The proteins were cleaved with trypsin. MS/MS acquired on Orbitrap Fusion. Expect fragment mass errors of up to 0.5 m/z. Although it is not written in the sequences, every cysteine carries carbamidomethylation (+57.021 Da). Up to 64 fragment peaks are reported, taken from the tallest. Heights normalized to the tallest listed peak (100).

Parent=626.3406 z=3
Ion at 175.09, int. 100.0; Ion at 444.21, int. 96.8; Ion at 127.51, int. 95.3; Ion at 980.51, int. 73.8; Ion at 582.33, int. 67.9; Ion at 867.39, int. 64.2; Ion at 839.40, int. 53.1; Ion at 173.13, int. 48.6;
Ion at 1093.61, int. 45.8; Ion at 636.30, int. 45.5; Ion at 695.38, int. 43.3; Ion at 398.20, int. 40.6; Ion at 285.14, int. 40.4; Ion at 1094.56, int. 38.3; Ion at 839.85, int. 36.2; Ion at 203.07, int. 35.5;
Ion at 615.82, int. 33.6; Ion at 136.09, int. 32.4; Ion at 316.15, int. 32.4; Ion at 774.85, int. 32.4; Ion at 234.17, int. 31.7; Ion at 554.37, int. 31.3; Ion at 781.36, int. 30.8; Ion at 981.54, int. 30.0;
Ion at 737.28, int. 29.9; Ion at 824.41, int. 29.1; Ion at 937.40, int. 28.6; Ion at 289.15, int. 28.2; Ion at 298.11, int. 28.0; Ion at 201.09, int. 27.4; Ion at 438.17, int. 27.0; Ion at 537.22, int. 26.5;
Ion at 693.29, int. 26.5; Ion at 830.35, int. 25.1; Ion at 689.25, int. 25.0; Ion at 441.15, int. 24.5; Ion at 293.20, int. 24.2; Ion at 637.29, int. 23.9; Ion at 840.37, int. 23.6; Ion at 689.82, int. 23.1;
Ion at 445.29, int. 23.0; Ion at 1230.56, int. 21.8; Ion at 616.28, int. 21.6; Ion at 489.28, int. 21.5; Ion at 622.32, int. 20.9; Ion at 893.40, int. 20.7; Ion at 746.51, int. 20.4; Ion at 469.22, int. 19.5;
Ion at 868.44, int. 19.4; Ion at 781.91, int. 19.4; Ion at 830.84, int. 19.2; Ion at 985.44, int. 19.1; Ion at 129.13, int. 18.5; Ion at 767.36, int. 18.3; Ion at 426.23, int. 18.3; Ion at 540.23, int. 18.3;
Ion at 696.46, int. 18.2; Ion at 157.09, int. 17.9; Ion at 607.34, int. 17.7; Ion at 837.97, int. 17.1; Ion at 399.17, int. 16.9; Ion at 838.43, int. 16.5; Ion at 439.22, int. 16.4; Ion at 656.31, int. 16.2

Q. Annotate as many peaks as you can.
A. {"234.17": "y2 +SK", "444.21": "y4 +PI", "695.38": "y6 +NH", "867.39": "y8 +GD", "980.51": "y9 +L", "1093.61": "y10 +I", "1230.56": "y11 +H", "615.82": "y11²⁺", "689.25": "y12²⁺ +F", "781.36": "y14²⁺ +AI", "837.97": "y15²⁺ +L", "203.07": "b2 +AM", "316.15": "b3 +L", "129.13": "y1-H2O", "426.23": "y4-H2O", "298.11": "b3-H2O", "175.09": "a2", "445.29": "y4 iso1", "696.46": "y6 iso1", "868.44": "y8 iso1", "981.54": "y9 iso1", "1094.56": "y10 iso1"}

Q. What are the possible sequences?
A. AMLAIFHILGDNHPISK
Reliability: 99%
Runners-up: none close

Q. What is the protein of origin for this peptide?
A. Thioredoxin domain (Tery_2864, Q110N7), residues 246 to 262.

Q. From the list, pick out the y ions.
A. y2, y4, y6, y8, y9, y10, y11, y12, y14 and y15.